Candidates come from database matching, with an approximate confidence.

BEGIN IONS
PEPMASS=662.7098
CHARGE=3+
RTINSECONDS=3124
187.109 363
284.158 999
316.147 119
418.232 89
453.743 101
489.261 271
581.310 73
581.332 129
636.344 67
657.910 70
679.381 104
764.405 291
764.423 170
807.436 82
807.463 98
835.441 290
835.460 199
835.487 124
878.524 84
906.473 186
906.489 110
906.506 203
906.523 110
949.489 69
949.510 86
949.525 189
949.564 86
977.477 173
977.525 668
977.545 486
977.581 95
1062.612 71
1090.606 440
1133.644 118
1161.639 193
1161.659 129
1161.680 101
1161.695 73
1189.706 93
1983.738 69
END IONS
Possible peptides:
* [Gln->pyro-Glu]-QPLRSAAGAAALALTVDLPPA | 90%
Modified residues: cyclisation to pyroglutamate on the N-terminus
Chemical formula: C89H148N24O27
Precursor mass error: +6.5 ppm
Bond coverage: 9 of 20
Source protein: Tumor necrosis factor ligand superfamily member 9 (TNFSF9, P41273)
Residues: 168-188
Neutral mass: 1985.108 Da
Order not shown by the fragments: Q1-A6, A7-G8, L14-L18, P20-A21
Peak identities: {"y3": 284.158, "b11": 977.525, "b12": 1090.606, "y2": 187.109, "b8": 764.405, "b9": 835.441, "b11^2": 489.261, "b13": 1161.639, "a11": 949.525, "b10": 906.473, "b13^2": 581.332, "int TVD": 316.147, "y12-H2O": 1133.644, "b15-H2O^2": 679.381, "b10^2": 453.743, "y8-H2O": 807.463, "b9^2": 418.232, "y9-H2O": 878.524, "a9": 807.436, "y11-H2O": 1062.612, "b6": 636.344}

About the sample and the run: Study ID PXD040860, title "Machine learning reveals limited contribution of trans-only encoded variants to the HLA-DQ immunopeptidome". Sample: Homo sapiens. Sample details: run type: fraction series; strain: IHW09043; material: HLA-homozygous B lymphoblastoid cells; medium: RPMI with 15% fetal bovine serum and sodium pyruvate; extract: HLA-DQ-bound peptides (SPVL3 antibody affinity eluate); fraction: RP-HPLC fraction 25. The peptides were not produced by a protease digestion step. Data were collected on TripleTOF 5600.